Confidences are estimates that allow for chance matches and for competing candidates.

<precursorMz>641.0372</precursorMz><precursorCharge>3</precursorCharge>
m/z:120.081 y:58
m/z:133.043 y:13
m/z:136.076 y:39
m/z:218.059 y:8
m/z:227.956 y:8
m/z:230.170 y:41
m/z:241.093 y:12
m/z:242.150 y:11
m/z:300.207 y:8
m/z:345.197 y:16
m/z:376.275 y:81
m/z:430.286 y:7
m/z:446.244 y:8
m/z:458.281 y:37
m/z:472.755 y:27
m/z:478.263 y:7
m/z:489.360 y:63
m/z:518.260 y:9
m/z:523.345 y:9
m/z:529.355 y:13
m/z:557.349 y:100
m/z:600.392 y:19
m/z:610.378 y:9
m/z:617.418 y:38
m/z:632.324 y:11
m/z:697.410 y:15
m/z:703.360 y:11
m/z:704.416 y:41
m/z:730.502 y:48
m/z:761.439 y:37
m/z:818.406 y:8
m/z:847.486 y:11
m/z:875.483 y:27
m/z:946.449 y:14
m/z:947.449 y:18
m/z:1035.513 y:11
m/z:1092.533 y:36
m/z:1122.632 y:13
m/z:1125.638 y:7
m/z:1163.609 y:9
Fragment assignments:
| m/z | ion |
|---|---|
| 120.081 | F immonium |
| 133.043 | C(cam) immonium |
| 218.059 | C[+57.0215]G internal |
| 230.170 | intact tag |
| 242.150 | LQ internal |
| 345.197 | b1 |
| 376.275 | y1 |
| 430.286 | a2 |
| 458.281 | b2 |
| 489.360 | y2 |
| 529.355 | a3 |
| 557.349 | b3 |
| 600.392 | y3-NH3 |
| 617.418 | y3 |
| 704.416 | b4 |
| 730.502 | y4 |
| 761.439 | b5 |
| 847.486 | a6 |
| 875.483 | b6 |
| 1035.513 | b7 |
| 1092.533 | b8 |
Best match: [+229.1629]-DLVFGNC[+57.0215]GVLQLK[+229.1629] [secure]
Modifications: a TMT 6/10/11-plex tag on the N-terminus, carbamidomethylation on C7 and a TMT 6/10/11-plex tag on K13
Chemical formula: C81[13C]8H147N19[15N]2O23S
Calculated monoisotopic mass: 1920.0908 Da
Error: -0.6 ppm
Share of listed intensity explained: 75%
Protein match: Cytokine-like nuclear factor N-PAC (Ndf, Q8T079)
Protein positions: 387-399
Species: Drosophila melanogaster
Observed mass: 1920.090 Da
Residues whose order the peaks leave open: none

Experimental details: Source organism: Drosophila melanogaster. Experimental condition: material: embryos; time: 18-24 h after egg laying; extract: anti-HA immunoprecipitation; mixed conditions: BRWD3-HA IP and Oregon-R control IP, 3 replicates each. The digestion used trypsin. Instrument and fragmentation method: Orbitrap Fusion, HCD.